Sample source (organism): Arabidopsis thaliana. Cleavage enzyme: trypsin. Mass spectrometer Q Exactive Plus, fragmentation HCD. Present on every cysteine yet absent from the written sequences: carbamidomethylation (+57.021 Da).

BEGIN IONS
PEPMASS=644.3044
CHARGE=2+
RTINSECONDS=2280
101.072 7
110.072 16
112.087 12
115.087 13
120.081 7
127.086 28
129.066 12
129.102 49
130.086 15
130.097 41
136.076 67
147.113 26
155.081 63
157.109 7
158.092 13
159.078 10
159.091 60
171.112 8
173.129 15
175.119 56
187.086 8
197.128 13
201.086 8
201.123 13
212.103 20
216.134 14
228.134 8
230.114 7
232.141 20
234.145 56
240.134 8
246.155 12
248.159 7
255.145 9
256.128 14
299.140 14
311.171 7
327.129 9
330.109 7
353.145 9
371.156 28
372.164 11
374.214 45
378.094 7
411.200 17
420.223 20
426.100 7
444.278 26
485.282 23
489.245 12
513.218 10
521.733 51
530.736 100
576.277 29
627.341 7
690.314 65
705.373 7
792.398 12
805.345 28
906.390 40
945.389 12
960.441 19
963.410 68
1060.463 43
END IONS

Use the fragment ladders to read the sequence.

At charge 2+, a precursor m/z of 644.3044 gives a neutral mass of 1286.594 Da.

The y series goes from the C-terminus, and its starting value is water plus a proton (19.018):
y1 175.119: +156.101 = R
y2 246.155: +71.036 = A
y3 374.214: +128.059 = Q
y4 489.245: +115.031 = D
y5 576.277: +87.032 = S
y6 690.314: +114.037 = N
y7 805.345: +115.031 = D
y8 906.390: +101.045 = T
y9 963.410: +57.020 = G
y10 1060.463: +97.053 = P
Delta (MH+ - last y): 227.14 = a gap that may be A + R, or L/I + N, or Q + V (this step gives no order)

That gives [227.14 Da]PGTDNSDQAR; these steps do not settle the rest.

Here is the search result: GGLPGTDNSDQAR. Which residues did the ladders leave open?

Gap 227.14 -> GGL (227.127)
Calculated mass 1286.585 Da; observed 1286.594 Da.

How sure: very likely
Peak annotations:
  101.072 imm Q
  112.087 imm R-17
  157.109 y1-18
  158.092 y1-17
  175.119 y1
  228.134 b3
  246.155 y2
  256.128 PGT internal
  371.156 PGTD internal
  374.214 y3
  489.245 y4
  521.733 y10-18(2+)
  530.736 y10(2+)
  576.277 y5
  690.314 y6
  805.345 y7
  906.390 y8
  963.410 y9
  1060.463 y10